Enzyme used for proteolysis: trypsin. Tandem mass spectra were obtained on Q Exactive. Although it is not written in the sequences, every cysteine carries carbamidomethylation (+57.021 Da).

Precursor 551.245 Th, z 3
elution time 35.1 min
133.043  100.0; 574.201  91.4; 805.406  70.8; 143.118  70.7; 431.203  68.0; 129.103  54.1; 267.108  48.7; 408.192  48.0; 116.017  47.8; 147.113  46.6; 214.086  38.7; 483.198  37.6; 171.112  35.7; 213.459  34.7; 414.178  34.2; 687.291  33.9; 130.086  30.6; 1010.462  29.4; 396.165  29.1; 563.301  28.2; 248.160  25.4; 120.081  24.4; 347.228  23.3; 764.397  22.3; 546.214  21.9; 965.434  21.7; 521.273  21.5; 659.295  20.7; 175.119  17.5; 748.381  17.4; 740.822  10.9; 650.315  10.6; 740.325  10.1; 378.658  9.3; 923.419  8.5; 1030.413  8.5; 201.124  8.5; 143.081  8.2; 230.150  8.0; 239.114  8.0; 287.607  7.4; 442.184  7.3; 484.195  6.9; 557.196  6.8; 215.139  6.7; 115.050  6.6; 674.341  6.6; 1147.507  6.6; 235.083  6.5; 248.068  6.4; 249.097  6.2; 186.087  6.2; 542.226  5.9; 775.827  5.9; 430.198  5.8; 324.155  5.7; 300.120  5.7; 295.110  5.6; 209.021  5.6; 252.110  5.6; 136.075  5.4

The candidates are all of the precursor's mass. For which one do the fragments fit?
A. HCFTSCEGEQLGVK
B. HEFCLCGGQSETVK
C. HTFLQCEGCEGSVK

It's B: HEFCLCGGQSETVK.

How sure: 0.98
Annotated peaks:
imm. F	120.081
y1-18	129.103
y1-17	130.086
imm. C(cam)	133.043
y1	147.113
a2	239.114
b2-18	249.097
b2	267.108
b4^2+	287.607
y3	347.228
b3-18	396.165
b3	414.178
a4	546.214
y5	563.301
b4	574.201
a5	659.295
b5	687.291
y7	748.381
y8	805.406
y9	965.434